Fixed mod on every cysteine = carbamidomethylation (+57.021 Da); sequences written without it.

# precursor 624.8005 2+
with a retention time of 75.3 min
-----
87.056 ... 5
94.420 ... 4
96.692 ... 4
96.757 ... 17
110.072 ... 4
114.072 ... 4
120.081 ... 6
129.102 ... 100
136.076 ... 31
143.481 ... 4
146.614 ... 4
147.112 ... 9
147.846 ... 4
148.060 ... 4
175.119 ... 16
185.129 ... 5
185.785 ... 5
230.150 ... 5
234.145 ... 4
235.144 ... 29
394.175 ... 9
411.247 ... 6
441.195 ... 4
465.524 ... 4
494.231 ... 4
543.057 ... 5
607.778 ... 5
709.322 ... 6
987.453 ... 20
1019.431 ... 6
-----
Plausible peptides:
1. KTFYSLDCSK: 0.99
Chemical formula: C55H85N13O18S; Theoretical neutral mass: 1247.5856 Da; Cleavages seen: 5 of 9; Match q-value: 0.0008; From protein: Radial spoke head protein 9 homolog (TRIADDRAFT_26904, B3S0N2); Residues: 72-81
Peak labels: 147.11 [y1], 234.15 [y2], 394.18 [y3], 709.32 [y6], 1019.43 [y8], 230.15 [b2], 129.10 [y1-H2O], 120.08 [imm. F], 136.08 [imm. Y]

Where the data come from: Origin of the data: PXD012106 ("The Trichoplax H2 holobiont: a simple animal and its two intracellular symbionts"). Sample species: Trichoplax sp. H2. Sample conditions: material: whole animals. Proteolysis: trypsin. Fragment spectra were generated by HCD and measured on Q Exactive.